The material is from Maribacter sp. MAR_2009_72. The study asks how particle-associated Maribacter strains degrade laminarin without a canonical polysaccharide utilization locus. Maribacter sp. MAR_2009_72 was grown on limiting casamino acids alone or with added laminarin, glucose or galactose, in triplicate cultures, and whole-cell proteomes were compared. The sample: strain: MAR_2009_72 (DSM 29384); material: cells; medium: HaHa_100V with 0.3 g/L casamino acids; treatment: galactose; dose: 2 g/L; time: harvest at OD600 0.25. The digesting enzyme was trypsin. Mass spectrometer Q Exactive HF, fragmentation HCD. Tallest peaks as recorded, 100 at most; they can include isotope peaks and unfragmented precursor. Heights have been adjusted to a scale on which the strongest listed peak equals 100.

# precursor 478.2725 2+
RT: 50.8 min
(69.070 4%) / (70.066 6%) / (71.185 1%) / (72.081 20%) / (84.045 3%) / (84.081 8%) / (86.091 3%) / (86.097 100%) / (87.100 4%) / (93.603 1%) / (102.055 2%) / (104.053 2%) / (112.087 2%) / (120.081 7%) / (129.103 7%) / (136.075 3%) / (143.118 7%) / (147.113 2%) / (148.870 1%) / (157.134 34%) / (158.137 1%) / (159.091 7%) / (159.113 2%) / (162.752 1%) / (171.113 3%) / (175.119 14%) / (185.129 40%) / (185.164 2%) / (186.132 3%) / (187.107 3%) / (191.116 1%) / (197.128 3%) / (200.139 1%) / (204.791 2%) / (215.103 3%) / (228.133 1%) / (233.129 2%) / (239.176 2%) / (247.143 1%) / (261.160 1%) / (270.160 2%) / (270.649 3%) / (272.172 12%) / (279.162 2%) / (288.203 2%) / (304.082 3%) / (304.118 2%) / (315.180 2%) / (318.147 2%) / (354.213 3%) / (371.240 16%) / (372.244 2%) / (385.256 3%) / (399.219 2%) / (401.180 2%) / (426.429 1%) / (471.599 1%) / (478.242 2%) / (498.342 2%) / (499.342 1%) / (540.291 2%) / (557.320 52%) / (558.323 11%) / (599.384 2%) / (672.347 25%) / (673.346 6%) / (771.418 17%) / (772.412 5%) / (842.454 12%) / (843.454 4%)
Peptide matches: {"IAVDWPVR": 0.99}
Modifications: none
Chemical formula: C45H70N12O11
Precursor error: +1.8 ppm
Intensity explained: 80%
Backbone bonds with an ion: 6 of 7
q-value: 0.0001
Residues the ladder does not order: P6-V7
Annotation:
70.07,imm(P)
72.08,imm(V)
86.10,imm(L/I)
87.10,imm(L/I) isotope
112.09,imm(R-NH3)
143.12,internal AV-CO
157.13,a2+
158.14,a2+ isotope
159.09,imm(W)
171.11,internal AV
175.12,y1+
185.13,b2+
186.13,b2+ isotope
187.11,internal VD-CO
197.13,internal PV
215.10,internal VD
270.65,y4-NH3++
279.16,y4++
354.21,y3-NH3+
371.24,y3+
372.24,y3+ isotope
401.18,internal VDW
540.29,y4-NH3+
557.32,y4+
558.32,y4+ isotope
672.35,y5+
673.35,y5+ isotope
771.42,y6+
842.45,y7+
843.45,y7+ isotope